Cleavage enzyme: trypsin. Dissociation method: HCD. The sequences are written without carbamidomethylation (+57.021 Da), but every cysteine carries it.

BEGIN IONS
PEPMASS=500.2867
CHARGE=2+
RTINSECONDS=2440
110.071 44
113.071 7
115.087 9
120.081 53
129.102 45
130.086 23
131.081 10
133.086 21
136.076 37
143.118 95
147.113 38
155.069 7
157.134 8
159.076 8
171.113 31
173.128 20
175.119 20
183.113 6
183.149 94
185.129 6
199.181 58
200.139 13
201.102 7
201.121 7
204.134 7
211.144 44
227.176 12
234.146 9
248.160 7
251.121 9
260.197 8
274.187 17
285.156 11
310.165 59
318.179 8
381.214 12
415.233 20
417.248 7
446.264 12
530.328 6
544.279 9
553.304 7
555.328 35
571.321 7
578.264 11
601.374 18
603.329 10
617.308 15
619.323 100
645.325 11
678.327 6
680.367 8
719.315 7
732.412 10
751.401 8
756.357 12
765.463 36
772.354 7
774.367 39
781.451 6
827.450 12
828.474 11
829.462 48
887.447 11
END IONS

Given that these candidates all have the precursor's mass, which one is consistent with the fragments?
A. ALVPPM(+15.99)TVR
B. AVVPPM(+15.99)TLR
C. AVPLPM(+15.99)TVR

Which one? C, AVPLPM(+15.99)TVR. b and y ions matched in the spectrum: 5 for A, 4 for B and 8 for C.

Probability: 99%
Peak annotations:
143.12 a2
171.11 b2
175.12 y1
274.19 y2
310.17 y5++
415.23 y7++
555.33 y5-CH4SO
619.32 y5
732.41 y6
765.46 y7-CH4SO
829.46 y7
Further peaks fit a co-eluting peptide: LIETYFSK [z=2] - y1 147.11, b2 227.18, y2 234.15, y3 381.21, y4 544.28, y5 645.33, y6 774.37, y7 887.45